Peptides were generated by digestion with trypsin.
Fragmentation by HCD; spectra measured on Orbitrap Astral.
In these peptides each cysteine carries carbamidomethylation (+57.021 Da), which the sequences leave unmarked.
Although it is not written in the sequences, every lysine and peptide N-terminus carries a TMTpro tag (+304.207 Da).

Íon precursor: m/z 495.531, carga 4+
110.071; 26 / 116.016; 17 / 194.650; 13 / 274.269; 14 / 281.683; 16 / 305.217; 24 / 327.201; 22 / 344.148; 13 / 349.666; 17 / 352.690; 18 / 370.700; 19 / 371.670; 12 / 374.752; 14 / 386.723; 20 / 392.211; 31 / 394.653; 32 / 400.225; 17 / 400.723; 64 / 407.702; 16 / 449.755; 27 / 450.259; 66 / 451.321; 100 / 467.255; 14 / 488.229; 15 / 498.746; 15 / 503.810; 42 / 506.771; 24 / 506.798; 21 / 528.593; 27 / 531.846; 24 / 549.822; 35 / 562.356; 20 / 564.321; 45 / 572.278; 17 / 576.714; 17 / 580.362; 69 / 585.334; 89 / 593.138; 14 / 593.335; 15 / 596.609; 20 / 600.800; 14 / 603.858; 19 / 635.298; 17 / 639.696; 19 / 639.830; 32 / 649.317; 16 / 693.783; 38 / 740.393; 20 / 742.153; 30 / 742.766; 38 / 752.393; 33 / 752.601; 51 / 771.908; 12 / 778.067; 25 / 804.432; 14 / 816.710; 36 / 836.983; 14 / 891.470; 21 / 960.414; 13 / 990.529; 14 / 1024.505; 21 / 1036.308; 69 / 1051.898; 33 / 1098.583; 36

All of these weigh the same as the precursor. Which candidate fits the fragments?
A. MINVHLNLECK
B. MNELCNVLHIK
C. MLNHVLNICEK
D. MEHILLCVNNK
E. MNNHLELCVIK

MLNHVLNICEK, labeled C. The b and y ion matches total 5 for A, 1 for B, 7 for C, 1 for D and 1 for E.

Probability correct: 0.99
Assigned peaks: 110.071 immonium H, 281.683 y2-18^2+, 305.217 tag ion, 327.201 internal VLN, 370.700 y3^2+, 392.211 b4-17^2+, 400.723 b4^2+, 450.259 b5^2+, 451.321 y1, 506.798 b6^2+, 562.356 y2-18, 580.362 y2, 740.393 y3